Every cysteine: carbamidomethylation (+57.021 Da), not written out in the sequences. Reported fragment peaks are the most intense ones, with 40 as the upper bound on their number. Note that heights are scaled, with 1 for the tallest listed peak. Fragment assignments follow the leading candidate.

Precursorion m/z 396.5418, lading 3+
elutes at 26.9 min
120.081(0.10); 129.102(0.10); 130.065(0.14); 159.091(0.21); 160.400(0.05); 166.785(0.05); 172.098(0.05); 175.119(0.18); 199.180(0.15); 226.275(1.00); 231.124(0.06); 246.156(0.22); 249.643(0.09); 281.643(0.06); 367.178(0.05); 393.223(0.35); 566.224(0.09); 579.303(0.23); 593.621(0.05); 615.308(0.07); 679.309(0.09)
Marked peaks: 393.223 (y3+); 579.303 (y4+); 246.156 (y2+); 159.091 (imm W); 175.119 (y1+); 120.081 (imm F); 281.643 (y4-NH3++)
Call: KHQSQWFAR
Confidence: 99%
PTMs: none; Formula: C54H78N18O13; Calculated monoisotopic mass: 1186.5996 Da; Intensity explained: 40%; From protein: Small ribosomal subunit protein uS3c (rps3, Q08365); Position in protein: 17-25; Protein's organism: Chlamydomonas reinhardtii; Neutral mass: 1186.604 Da

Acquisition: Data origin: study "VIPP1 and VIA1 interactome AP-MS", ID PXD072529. Species in the dataset: Synechocystis sp. PCC 6803 and Chlamydomonas reinhardtii. Recorded for this sample: extract: co-immunoprecipitation eluate, in-gel trypsin digest. Protein cleavage by trypsin. How were the ions fragmented? By HCD.